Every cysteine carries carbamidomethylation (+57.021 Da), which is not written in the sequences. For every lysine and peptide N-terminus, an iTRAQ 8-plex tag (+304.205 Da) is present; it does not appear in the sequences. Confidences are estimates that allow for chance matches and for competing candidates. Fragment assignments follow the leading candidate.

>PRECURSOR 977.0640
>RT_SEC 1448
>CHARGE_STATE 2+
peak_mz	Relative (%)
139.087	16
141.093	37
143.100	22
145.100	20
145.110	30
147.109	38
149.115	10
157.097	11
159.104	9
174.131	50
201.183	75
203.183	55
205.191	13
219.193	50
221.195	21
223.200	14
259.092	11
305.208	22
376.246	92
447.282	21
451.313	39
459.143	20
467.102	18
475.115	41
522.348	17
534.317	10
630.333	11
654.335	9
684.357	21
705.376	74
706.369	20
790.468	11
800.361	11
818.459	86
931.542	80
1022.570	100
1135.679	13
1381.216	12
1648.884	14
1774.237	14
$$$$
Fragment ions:
451.31 y1
522.35 y2
1022.57 y8
376.25 b1
447.28 b2
534.32 b3
705.38 b5
818.46 b6
931.54 b7
790.47 a6
305.21 cleaved tag
Ranked matches:
- AASGNIIPSSTGAAK, 99%
Mods: only the fixed ones
Molecular formula: C70[13C]14H145N23[15N]2O27
Precursor mass error: -0.9 ppm
Bonds covered: 8 of 14
Measured neutral mass: 1952.113 Da

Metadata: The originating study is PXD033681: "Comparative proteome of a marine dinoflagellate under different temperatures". The sample was taken from Prorocentrum donghaiense. Digestion of the proteins employed trypsin. The measurements used Q Exactive as the mass spectrometer and HCD for fragmentation.